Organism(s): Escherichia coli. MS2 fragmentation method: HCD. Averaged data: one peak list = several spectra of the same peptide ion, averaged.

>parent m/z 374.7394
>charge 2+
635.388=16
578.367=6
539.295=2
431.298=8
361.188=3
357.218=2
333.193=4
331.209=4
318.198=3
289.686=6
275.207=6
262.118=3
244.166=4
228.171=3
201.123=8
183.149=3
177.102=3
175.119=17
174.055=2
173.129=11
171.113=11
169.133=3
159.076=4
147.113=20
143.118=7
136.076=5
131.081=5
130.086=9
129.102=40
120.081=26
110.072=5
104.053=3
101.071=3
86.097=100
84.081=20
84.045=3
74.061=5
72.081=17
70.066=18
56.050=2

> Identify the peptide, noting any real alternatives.
1. LGFGVKK (99%)

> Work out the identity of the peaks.
72.081 imm(V)
84.081 imm(K-NH3)
86.097 imm(L/I)
120.081 imm(F)
129.102 y1-H2O
130.086 y1-NH3
143.118 a2
147.113 y1
171.113 b2
228.171 internal-VK
262.118 internal-GFG
275.207 y2
289.686 y5++
318.198 y6++
361.188 internal-GFGV
431.298 y4
578.367 y5
635.388 y6

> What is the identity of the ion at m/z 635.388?
For m/z 635.388, the assignment is y6: the last 6 residues (GFGVKK), charge 1+.